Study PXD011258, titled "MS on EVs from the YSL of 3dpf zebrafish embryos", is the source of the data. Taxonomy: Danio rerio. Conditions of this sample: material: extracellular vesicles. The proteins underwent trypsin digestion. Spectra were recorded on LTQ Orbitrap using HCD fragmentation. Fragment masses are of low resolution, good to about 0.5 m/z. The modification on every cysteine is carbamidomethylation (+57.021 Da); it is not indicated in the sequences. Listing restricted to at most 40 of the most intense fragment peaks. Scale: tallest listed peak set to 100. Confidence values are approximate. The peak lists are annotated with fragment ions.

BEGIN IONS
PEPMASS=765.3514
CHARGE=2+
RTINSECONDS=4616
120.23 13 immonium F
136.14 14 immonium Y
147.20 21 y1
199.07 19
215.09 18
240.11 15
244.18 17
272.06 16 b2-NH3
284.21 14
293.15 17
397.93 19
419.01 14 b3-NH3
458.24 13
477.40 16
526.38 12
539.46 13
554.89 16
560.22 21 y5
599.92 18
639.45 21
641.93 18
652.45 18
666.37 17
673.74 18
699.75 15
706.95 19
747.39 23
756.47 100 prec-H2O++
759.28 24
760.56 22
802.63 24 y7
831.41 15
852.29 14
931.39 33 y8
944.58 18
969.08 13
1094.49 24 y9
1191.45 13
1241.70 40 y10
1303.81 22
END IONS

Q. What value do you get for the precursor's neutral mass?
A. The calculation (m/z − 1.00728) × 2 returns 1528.688 Da.

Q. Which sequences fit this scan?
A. QCFYEELEQGVK
Probability correct: 0.99

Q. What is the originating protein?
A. Transmembrane emp24 domain-containing protein 3 precursor (tmed3, B3DKM3), residues 30 to 41.